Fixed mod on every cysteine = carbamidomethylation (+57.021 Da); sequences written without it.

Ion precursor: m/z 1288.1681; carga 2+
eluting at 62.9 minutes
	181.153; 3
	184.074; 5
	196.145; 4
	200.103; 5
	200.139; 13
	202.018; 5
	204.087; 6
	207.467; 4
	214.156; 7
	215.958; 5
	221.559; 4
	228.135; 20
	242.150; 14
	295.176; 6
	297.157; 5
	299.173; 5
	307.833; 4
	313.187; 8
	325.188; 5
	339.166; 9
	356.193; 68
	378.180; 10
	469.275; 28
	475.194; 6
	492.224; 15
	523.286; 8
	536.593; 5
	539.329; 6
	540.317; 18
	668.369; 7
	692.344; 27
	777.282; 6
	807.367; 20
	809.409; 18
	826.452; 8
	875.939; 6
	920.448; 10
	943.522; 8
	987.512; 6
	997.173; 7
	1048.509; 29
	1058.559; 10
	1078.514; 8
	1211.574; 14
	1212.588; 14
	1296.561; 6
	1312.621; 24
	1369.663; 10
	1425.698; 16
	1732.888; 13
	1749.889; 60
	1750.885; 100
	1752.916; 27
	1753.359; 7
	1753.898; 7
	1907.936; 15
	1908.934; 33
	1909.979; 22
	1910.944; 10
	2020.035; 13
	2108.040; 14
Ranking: {"NLQIAQGTPGGLITYGAIDTVNCAK": 0.99}
Mass error: +4.1 ppm | Bond coverage: 15 of 24 | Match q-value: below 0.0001 | Precursor neutral mass: 2574.322 Da | Order taken from the database: N1-L2, G7-T8, P9-L12, G16-A17, T20-V21, C23-K25
Fragment assignments:
378.180: y3
492.224: y4
692.344: y6
807.367: y7
920.448: y8
1048.509: y10
1211.574: y11
1312.621: y12
1425.698: y13
1749.889: y17
1907.936: y19
228.135: b2
356.193: b3
469.275: b4
540.317: b5
668.369: b6
826.452: b8
475.194: y4-NH3
1732.888: y17-NH3
339.166: b3-NH3
523.286: b5-NH3
809.409: b8-NH3
200.139: a2
200.103: int. AQ
214.156: int. LQ-CO
242.150: int. LQ
313.187: int. QIA
325.188: int. PGGL
1212.588: y11 iso1
1750.885: y17 iso1
1908.934: y19 iso1

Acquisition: The proteins underwent trypsin digestion. Ions fragmented via HCD.